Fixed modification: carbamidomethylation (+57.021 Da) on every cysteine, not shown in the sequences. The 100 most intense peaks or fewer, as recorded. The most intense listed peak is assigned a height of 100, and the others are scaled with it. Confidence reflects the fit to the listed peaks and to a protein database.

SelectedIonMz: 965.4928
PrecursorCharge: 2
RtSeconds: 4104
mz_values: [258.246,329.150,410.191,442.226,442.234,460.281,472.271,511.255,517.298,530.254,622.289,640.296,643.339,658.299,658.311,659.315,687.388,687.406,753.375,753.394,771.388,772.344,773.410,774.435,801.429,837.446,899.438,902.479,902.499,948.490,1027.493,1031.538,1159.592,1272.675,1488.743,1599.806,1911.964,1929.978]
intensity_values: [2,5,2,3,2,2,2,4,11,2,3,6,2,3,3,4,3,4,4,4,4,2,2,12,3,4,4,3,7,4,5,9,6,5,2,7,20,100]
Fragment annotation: y4 (460.281); y5 +G (517.298); y7 +GL (687.406); y8 +S (774.435); y9 +Q (902.499); y10 +E (1031.538); y11 +Q (1159.592); y12 +L (1272.675); y14 +SE (1488.743); y15(2+) +L (801.429); b3 +EQA (329.150); b4 +L (442.226); b6 +SE (658.299); b7 +L (771.388); b8 +Q (899.438); b5-H2O (511.255); b6-H2O (640.296); b7-H2O (753.375); p (1929.978)
Call: EQALSELQEQSGLGEALK - almost certain
Precursor mass error: +1.0 ppm; Intensity explained: 72%; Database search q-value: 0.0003; Order not fixed by the main ion series: E1-A3, S5-E6, G12-L13, E15-K18

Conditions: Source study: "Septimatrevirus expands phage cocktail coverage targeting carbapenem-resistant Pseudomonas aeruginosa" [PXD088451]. Proteins were proteolysed with trypsin. Instrument used: timsTOF HT.